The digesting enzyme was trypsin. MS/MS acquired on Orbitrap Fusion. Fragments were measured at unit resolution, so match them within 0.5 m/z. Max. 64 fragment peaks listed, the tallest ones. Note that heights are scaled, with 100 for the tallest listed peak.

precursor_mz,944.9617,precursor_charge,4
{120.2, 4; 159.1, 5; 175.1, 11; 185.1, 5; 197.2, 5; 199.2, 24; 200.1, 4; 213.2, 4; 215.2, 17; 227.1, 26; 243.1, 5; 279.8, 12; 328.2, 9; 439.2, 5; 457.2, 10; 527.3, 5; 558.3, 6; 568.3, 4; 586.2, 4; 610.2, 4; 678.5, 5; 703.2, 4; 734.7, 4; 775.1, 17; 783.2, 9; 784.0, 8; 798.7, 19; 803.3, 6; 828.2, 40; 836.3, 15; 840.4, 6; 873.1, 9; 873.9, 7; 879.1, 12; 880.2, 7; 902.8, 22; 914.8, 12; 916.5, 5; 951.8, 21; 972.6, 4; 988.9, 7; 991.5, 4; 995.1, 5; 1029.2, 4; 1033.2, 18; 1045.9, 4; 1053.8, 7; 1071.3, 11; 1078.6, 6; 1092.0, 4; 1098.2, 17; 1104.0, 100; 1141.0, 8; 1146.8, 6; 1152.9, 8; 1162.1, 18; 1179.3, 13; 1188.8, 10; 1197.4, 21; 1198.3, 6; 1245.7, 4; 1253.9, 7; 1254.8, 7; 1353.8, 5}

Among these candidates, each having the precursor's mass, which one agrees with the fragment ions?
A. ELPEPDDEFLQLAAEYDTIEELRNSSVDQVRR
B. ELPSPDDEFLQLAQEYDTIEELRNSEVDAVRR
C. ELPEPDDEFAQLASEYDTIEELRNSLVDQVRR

Answer: C

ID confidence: 99%
Explained peaks: imm. F = 120.2; y1 = 175.1; a2 = 215.2; b2 = 243.1; y4(2+) = 279.8; y4 = 558.3; y11(2+) = 678.5; y19(3+) = 775.1; y20(3+) = 798.7; y21(3+) or b15(2+) = 836.3; y22(3+) = 879.1; y23(3+) = 902.8; y15(2+) = 914.8; y24(3+) = 951.8; y8 = 972.6; y26(3+) = 1033.2; y17(2+) = 1053.8; y27(3+) = 1071.3; y28(3+) = 1104.0; y19(2+) = 1162.1; y30(3+) = 1179.3; y20(2+) = 1197.4; y21(2+) = 1253.9